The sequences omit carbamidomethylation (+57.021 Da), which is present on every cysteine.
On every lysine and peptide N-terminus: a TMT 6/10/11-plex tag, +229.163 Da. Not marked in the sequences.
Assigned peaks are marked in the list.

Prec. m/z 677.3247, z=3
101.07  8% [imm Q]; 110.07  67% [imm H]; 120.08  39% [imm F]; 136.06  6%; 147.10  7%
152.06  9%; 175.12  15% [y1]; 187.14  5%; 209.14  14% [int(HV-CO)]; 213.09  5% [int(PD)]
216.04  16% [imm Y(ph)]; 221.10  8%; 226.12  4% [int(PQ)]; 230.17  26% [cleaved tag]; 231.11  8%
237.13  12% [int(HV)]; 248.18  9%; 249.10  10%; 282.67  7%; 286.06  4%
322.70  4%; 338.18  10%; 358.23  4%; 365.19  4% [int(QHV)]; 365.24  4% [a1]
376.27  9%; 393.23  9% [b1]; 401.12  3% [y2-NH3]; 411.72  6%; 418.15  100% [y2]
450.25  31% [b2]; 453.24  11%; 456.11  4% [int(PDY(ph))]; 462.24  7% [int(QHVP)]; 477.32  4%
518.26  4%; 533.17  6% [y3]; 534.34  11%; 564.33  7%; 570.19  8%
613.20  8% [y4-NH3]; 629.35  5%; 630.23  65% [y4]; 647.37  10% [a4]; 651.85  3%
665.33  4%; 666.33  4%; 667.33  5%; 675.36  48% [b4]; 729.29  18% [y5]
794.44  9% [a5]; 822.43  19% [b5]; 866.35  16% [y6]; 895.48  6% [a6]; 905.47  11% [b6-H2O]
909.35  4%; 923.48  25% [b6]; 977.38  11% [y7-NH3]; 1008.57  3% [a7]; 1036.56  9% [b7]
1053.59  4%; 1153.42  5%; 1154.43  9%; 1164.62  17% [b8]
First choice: YGPQFTLQHVPDY(ph)R
Estimated probability: 90%
Chemical formula: C88[13C]4H134N22[15N]O27P | Explained intensity: 77% | Order taken from the database: P3-Q4

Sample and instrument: Origin (species): Homo sapiens. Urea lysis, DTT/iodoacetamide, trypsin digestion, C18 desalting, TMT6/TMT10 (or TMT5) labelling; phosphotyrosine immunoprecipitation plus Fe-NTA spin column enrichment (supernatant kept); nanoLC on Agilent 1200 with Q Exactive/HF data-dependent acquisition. Conditions of this sample: strain: patient-derived xenograft line GBM12; material: glioblastoma xenograft tumour tissue; health: glioblastoma; method: TMT5plex labelling. The digesting enzyme was trypsin. The data were collected using HCD fragmentation.